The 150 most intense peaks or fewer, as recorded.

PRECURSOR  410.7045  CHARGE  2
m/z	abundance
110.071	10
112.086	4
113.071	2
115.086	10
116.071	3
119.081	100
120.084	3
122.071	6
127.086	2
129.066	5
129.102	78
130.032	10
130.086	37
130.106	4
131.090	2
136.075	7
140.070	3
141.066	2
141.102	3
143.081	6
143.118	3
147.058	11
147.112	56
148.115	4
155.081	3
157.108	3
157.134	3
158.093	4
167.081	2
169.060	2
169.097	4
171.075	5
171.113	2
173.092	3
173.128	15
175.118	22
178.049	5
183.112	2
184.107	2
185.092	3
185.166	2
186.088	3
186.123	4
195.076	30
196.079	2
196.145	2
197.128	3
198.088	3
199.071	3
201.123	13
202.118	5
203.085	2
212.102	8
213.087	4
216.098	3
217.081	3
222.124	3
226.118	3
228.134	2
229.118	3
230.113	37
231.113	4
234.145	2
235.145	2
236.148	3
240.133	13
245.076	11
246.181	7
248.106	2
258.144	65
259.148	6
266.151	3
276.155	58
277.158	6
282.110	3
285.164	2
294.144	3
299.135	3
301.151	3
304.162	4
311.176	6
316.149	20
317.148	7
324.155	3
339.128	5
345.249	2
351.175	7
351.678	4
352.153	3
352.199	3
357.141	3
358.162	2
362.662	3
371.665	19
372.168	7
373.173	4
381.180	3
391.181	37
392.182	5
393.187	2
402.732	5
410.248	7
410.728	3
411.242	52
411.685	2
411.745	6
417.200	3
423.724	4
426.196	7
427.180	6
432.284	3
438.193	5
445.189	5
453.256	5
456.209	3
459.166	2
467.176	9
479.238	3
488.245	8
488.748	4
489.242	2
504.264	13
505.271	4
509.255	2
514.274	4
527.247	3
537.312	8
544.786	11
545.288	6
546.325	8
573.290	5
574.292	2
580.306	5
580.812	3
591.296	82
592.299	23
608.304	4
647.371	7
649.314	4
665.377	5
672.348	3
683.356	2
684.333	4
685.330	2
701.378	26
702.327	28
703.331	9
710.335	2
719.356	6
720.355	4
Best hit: TQSLDEK (99%)
Modified residues: none; Error: -3.6 ppm; Intensity explained: 51%; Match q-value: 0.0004; Protein: Proline-rich protein 11 (PRR11, Q96HE9); Species: Homo sapiens; Observed mass: 819.394 Da; Residues whose order the peaks leave open: none
Labelled peaks: [(591.296, "y5"), (129.102, "y1-H2O"), (258.144, "y2-H2O"), (276.155, "y2"), (147.112, "y1"), (230.113, "b2"), (391.181, "y3"), (130.086, "y1-NH3"), (702.327, "y6-NH3"), (592.299, "y5 13C"), (316.149, "SLD internal"), (173.128, "SL-CO internal"), (504.264, "y4"), (201.123, "SL internal"), (245.076, "DE internal"), (703.331, "y6-NH3 13C"), (212.102, "b2-H2O"), (317.148, "b3"), (351.175, "y6-H2O++"), (277.158, "y2 13C"), (259.148, "y2-H2O 13C"), (719.356, "y6"), (202.118, "a2"), (392.182, "y3 13C"), (445.189, "SLDE internal"), (573.290, "y5-H2O"), (720.355, "y6 13C"), (373.173, "y3-H2O"), (148.115, "y1 13C"), (213.087, "b2-NH3"), (505.271, "y4 13C"), (130.106, "y1-H2O 13C"), (351.678, "y6-H2O++ 13C"), (216.098, "QS internal"), (229.118, "LD internal"), (198.088, "QS-H2O internal"), (217.081, "DE-CO internal"), (527.247, "b5-H2O"), (299.135, "b3-H2O"), (358.162, "LDE internal"), (183.112, "SL-H2O internal"), (131.090, "y1-NH3 13C"), (393.187, "y3 13C2"), (574.292, "y5-H2O 13C")]

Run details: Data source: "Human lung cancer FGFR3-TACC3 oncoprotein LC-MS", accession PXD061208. Species sampled: Homo sapiens. The study looks for interaction partners that may mediate oncogenesis driven by the FGFR3-TACC3 fusion in lung cancer. FLAG immunoprecipitates from A549 cells expressing FGFR3 or one of two FGFR3-TACC3 fusion variants (FTS, FTL) were analysed by label-free quantitative proteomics. Recorded for this sample: strain: A549; material: cell lysate immunoprecipitate; genotype: FGFR3 overexpression; extract: anti-FLAG immunoprecipitation. Proteins were proteolysed with trypsin. Instrument used: Orbitrap Exploris 480. Fragmentation used: HCD.